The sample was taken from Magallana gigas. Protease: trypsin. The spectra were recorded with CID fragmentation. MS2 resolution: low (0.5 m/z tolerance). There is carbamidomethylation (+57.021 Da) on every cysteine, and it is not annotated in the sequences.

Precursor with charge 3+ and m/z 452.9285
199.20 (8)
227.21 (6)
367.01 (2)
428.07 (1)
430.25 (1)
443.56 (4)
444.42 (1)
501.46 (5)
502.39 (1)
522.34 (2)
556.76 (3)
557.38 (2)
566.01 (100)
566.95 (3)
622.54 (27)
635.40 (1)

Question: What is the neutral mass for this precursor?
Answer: 1355.764 Da, from (m/z − 1.00728) × 3.

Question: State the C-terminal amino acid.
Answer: Residue: lysine (K).

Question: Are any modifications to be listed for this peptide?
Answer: No modifications to list.

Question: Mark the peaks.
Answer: 501.46 = y8 2+, 566.01 = y9 2+, 622.54 = y10 2+, 227.21 = b2, 556.76 = y9-H2O 2+, 199.20 = a2

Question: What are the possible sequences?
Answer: LLEDREVELLK, secure

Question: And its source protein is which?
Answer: 28S ribosomal protein S28, mitochondrial (A0A8W8NEB6), residues 37 to 47.

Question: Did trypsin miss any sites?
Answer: 1 missed, following R5.